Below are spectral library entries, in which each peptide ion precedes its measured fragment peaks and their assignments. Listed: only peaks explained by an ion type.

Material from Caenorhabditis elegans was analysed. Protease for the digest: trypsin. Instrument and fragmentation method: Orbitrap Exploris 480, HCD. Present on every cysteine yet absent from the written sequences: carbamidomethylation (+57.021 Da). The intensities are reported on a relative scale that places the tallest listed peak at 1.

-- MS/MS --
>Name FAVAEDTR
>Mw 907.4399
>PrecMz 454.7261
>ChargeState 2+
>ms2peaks
120.08 ... 1.000 [F immonium],
158.09 ... 0.111 [y1-NH3],
175.12 ... 0.327 [y1],
191.12 ... 0.460 [a2],
219.11 ... 0.448 [b2],
276.17 ... 0.543 [y2],
391.19 ... 0.327 [y3],
520.23 ... 0.145 [y4],
690.34 ... 0.399 [y6]
P(correct): 0.99

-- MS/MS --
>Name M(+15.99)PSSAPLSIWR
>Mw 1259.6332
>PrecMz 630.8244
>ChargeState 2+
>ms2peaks
175.12 ... 0.297 [y1],
181.10 ... 0.246 [b2-CH4SO],
245.09 ... 0.382 [b2],
386.23 ... 0.346 [y6 2+],
561.31 ... 0.208 [y4],
598.82 ... 0.714 [prec-CH4SO 2+],
621.81 ... 0.184 [prec-H2O 2+],
771.45 ... 1.000 [y6],
842.49 ... 0.196 [y7],
929.51 ... 0.355 [y8],
1016.56 ... 0.368 [y9],
1113.60 ... 0.211 [y10]
P(correct): 0.99

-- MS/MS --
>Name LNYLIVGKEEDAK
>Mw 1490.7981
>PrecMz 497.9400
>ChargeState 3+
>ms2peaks
129.10 ... 0.370 [y1-H2O],
130.09 ... 0.182 [y1-NH3],
136.08 ... 0.659 [Y immonium],
147.11 ... 0.243 [y1],
200.14 ... 0.192 [a2],
201.12 ... 0.059 [y2-NH3],
211.11 ... 0.371 [b2-NH3],
218.15 ... 0.834 [y2],
228.13 ... 0.486 [b2],
374.17 ... 0.137 [b3-NH3],
388.69 ... 0.107 [y7 2+],
390.23 ... 0.122 [int(YLI)],
391.19 ... 0.533 [b3],
438.22 ... 0.284 [y8 2+],
487.25 ... 0.080 [b4-NH3],
494.77 ... 0.366 [y9 2+],
504.28 ... 0.144 [b4],
551.31 ... 0.353 [y10 2+],
591.26 ... 0.201 [y5],
632.84 ... 0.348 [y11 2+],
681.34 ... 0.140 [y12-NH3 2+],
689.86 ... 0.269 [y12 2+],
776.38 ... 1.000 [y7],
875.44 ... 0.769 [y8],
988.53 ... 0.495 [y9],
1101.61 ... 0.197 [y10]
P(correct): 0.99

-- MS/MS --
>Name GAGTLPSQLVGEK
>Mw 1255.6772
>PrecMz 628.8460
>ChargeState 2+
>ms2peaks
129.07 ... 0.046 [b2],
129.10 ... 0.060 [y1-H2O],
130.09 ... 0.014 [y1-NH3],
131.08 ... 0.039 [int(GT-CO)],
141.07 ... 0.021 [int(GT-H2O)],
147.11 ... 0.040 [y1],
158.09 ... 0.016 [a3],
159.08 ... 0.035 [int(GT)],
185.09 ... 0.023 [int(PS)],
185.16 ... 0.017 [int(LV-CO)],
186.09 ... 0.040 [b3],
187.14 ... 0.026 [int(TL-CO)],
197.13 ... 0.038 [int(TL-H2O)],
211.14 ... 0.011 [int(LP)],
212.10 ... 0.028 [int(AGT-H2O)],
213.16 ... 0.019 [int(LV)],
215.14 ... 0.019 [int(TL)],
216.10 ... 0.012 [int(SQ)],
230.11 ... 0.010 [int(AGT)],
242.15 ... 0.018 [int(QL)],
259.14 ... 0.016 [a4],
269.12 ... 0.165 [b4-H2O],
287.13 ... 0.129 [b4],
295.14 ... 0.014 [int(PSQ-H2O)],
313.15 ... 0.041 [int(PSQ)],
329.18 ... 0.013 [int(SQL)],
333.17 ... 0.065 [y3],
372.22 ... 0.082 [a5],
382.21 ... 0.215 [b5-H2O],
398.24 ... 0.014 [int(QLVG)],
400.22 ... 0.049 [b5],
426.23 ... 0.074 [int(LPSQ)],
429.24 ... 0.145 [y8 2+],
432.24 ... 0.052 [y4],
479.26 ... 0.016 [b6-H2O],
485.78 ... 0.026 [y9 2+],
525.30 ... 0.055 [int(PSQLV)],
545.32 ... 0.037 [y5],
619.84 ... 0.037 [prec-H2O 2+],
620.33 ... 0.030 [prec-NH3 2+],
673.39 ... 0.030 [y6],
760.42 ... 0.052 [y7],
839.45 ... 0.022 [y8-H2O],
857.47 ... 1.000 [y8],
970.55 ... 0.121 [y9],
1071.60 ... 0.017 [y10],
1128.62 ... 0.029 [y11]
P(correct): 0.99